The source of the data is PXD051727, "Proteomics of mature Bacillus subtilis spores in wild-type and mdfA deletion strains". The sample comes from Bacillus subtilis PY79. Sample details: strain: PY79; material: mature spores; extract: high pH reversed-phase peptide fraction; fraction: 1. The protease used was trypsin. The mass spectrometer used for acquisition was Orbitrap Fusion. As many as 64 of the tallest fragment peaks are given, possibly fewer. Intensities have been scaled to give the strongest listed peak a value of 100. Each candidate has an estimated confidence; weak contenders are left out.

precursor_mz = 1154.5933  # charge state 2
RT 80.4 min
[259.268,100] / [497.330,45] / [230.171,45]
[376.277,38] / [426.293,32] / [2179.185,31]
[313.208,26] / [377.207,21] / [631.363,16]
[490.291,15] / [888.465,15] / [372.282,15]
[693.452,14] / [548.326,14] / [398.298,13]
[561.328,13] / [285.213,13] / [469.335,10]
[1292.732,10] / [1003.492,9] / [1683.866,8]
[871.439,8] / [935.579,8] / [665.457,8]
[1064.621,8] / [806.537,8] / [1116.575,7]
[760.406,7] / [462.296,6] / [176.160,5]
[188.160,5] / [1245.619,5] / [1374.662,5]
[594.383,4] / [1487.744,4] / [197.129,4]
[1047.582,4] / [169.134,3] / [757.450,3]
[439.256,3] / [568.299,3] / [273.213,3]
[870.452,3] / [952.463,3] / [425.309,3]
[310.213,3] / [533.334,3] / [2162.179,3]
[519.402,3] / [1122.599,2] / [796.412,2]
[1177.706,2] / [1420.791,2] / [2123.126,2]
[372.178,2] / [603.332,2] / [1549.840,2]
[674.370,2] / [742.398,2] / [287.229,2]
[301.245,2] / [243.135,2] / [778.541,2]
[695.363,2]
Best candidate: (+229.16)-M(+15.99)IAPVLEELDQEM(+15.99)GDK(+229.16) 0.99
Modifications: a TMT 6/10/11-plex tag on the N-terminus, oxidation on M1, oxidation on M13 and a TMT 6/10/11-plex tag on K16
Formula: C93[13C]8H168N20[15N]2O34S2
Monoisotopic mass: 2307.1744 Da
Precursor error: -1.0 ppm
Explained intensity: 57%
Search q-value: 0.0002
Protein's organism: Bacillus subtilis
Observed mass: 2307.172 Da
Order not shown by the fragments: P4-V5, L6-D10, Q11-E12, G14-D15
Assignments: 230.171: tag ion, 376.277: y1, 377.207: b1, 426.293: b2-CH4SO, 462.296: a2, 490.291: b2, 497.330: b3-CH4SO, 533.334: a3, 548.326: y3, 561.328: b3, 594.383: b4-CH4SO, 631.363: y4-CH4SO, 693.452: b5-CH4SO, 695.363: y4, 757.450: b5, 760.406: y5-CH4SO, 806.537: b6-CH4SO, 888.465: y6-CH4SO, 935.579: b7-CH4SO, 952.463: y6, 1003.492: y7-CH4SO, 1064.621: b8-CH4SO, 1116.575: y8-CH4SO, 1122.599: p-CH4SO²⁺, 1177.706: b9-CH4SO, 1245.619: y9-CH4SO, 1292.732: b10-CH4SO, 1374.662: y10-CH4SO, 1420.791: b11-CH4SO, 1487.744: y11-CH4SO, 1549.840: b12-CH4SO, 1683.866: y13-CH4SO